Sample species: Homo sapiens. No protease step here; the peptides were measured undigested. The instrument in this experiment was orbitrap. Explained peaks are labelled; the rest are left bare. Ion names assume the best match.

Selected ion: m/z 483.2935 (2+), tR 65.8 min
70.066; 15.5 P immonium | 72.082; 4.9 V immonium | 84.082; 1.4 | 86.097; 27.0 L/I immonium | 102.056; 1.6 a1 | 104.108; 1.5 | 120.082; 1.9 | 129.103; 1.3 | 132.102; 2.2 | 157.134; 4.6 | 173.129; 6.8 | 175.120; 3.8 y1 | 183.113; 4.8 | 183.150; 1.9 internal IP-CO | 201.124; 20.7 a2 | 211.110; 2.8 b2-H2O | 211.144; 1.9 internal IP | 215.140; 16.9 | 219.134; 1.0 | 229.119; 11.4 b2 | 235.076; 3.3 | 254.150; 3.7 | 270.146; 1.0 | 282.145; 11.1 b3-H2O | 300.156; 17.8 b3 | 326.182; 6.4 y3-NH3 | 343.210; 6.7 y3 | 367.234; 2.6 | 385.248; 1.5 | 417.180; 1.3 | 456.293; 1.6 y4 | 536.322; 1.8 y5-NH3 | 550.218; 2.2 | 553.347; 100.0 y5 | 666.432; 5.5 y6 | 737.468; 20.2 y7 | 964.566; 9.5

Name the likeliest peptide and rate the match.
EVAIPLPAR (confidence 99%)

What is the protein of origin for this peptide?
Alpha-ketoglutarate-dependent dioxygenase alkB homolog 4 (ALKBH4, Q9NXW9), residues 231 to 239.